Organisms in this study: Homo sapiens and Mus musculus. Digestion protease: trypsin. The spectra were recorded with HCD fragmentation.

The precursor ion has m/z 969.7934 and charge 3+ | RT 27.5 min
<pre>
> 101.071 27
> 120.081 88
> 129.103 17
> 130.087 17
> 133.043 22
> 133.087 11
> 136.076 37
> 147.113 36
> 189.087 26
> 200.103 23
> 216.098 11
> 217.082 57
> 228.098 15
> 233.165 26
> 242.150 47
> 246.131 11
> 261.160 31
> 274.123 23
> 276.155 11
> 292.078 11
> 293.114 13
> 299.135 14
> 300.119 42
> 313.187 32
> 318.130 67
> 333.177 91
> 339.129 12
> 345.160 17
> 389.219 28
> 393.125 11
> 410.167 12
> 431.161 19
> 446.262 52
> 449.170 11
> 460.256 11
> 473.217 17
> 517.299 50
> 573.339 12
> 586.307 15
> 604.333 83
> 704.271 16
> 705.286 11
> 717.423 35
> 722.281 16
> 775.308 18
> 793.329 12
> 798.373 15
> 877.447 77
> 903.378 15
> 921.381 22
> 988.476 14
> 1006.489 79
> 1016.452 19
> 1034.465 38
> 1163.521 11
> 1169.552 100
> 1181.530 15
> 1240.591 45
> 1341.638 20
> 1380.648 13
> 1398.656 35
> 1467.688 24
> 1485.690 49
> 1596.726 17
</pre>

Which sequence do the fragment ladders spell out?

Charge 3+ and m/z 969.7934 put the neutral mass of the precursor at 2906.358 Da.

Reading the y ions from the C-terminus, with water plus a proton (19.018) as the start:
y1 147.113: +128.095 = K
y2 276.155: +129.042 = E
y3 333.177: +57.022 = G
y4 446.262: +113.085 = L/I
y5 517.299: +71.037 = A
y6 604.333: +87.034 = S
y8 877.447: +273.114 = a gap that could be C(+57.02) + L/I, or S + W
y9 1006.489: +129.042 = E
y10 1169.552: +163.063 = Y
y11 1240.591: +71.039 = A
y12 1341.638: +101.047 = T
y13 1398.656: +57.018 = G
y14 1485.690: +87.034 = S
Between the last y ion and the whole peptide (MH+): 1421.68 = unidentified residues

b ions in order from the N-terminus, measured from a proton (1.007):
b2 217.082: +216.075 = a gap that could be D + T, or E + S
b3 318.130: +101.048 = T
b4 449.170: +131.040 = M
b6 722.281: +273.111 = a gap that could be C(+57.02) + L/I, or S + W
b7 793.329: +71.048 = A
b8 921.381: +128.052 = Q
b9 1034.465: +113.084 = L/I
b10 1181.530: +147.065 = F

Given the precursor mass, the b ion at 1181.530 and the y ion at 1485.690 break bonds that are 241.15 apart: a gap that could be L/I + Q

Putting the steps together: [216.075 Da]TM[273.111 Da]AQLF[241.15 Da]SGTAYE[273.114 Da]SALGEK. This is not a full sequence. Leu and Ile weigh the same, so both are written L.

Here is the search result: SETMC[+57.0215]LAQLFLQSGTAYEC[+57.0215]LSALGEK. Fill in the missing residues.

Gap 216.075 -> SE (216.075)
Gap 273.111 -> C[+57.0215]L (273.115)
Gap 241.15 -> LQ (241.143)
Gap 273.114 -> C[+57.0215]L (273.115)
Whole peptide: calculated 2906.350 Da, measured 2906.358.

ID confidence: 0.99
Assignments:
  1169.552 y10
  333.177 y3
  120.081 F immonium
  604.333 y6
  1006.489 y9
  877.447 y8
  318.130 b3
  217.082 b2
  446.262 y4
  517.299 y5
  1485.690 y14
  242.150 int QL
  1240.591 y11
  300.119 b3-H2O
  1034.465 b9
  136.076 Y immonium
  147.113 y1
  1398.656 y13
  313.187 int LAQ
  261.160 int LF
  389.219 int QLF
  101.071 Q immonium
  189.087 a2
  233.165 int LF-CO
  1467.688 y14-H2O
  200.103 int AQ
  274.123 int C[+57.0215]L
  921.381 b8
  133.043 C(cam) immonium
  1341.638 y12
  1016.452 b9-H2O
  431.161 b4-H2O
  775.308 b7-H2O
  345.160 int C[+57.0215]LA
  473.217 int C[+57.0215]LAQ
  1596.726 y15-NH3
  129.103 y1-H2O
  130.087 y1-NH3
  722.281 b6
  704.271 b6-H2O
  1181.530 b10
  903.378 b8-H2O
  798.373 y15-H2O²⁺
  988.476 y9-H2O
  1380.648 y13-H2O
  293.114 int YE
  793.329 b7
  292.078 int MC[+57.0215]
  393.125 int TMC[+57.0215]
  1163.521 b10-H2O
  216.098 int QS
  460.256 int AQLF
  276.155 y2
  449.170 b4